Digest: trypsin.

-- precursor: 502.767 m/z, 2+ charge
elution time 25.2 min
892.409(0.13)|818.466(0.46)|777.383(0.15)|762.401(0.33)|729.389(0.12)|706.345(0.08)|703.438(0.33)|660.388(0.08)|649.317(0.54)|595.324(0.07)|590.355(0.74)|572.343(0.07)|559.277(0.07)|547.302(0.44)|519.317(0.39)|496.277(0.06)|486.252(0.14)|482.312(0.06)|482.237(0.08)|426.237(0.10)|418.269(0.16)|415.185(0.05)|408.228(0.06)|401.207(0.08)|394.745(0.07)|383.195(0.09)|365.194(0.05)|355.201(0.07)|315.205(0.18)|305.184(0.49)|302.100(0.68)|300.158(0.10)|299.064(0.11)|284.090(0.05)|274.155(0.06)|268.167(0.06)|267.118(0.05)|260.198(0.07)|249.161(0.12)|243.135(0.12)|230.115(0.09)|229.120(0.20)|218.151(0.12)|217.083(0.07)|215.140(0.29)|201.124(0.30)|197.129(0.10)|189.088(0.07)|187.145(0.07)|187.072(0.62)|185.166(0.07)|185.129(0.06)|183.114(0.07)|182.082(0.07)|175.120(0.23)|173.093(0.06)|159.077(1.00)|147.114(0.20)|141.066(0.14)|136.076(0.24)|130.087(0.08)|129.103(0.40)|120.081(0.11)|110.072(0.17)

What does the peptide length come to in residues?
Residues: 10.

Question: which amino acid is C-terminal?
Lysine, K.

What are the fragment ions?
y1-18 at 129.103 | y1-17 at 130.087 | y1 at 147.114 | a2 at 159.077 | int(AT) at 173.093 | int(LA) at 185.129 | b2 at 187.072 | int(TI-28) at 187.145 | int(TI-18) at 197.129 | y2-17 at 201.124 | int(TI) at 215.140 | y2 at 218.151 | int(DL) at 229.120 | b3-18 at 284.090 | int(ADL) at 300.158 | b3 at 302.100 | y3 at 305.184 | int(DLAT) at 401.207 | b4 at 415.185 | y4 at 418.269 | y5 at 519.317 | y6-18 at 572.343 | y6 at 590.355 | y7 at 703.438 | y8 at 818.466

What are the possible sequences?
DADLATISAK
Assignment confidence: secure, 99%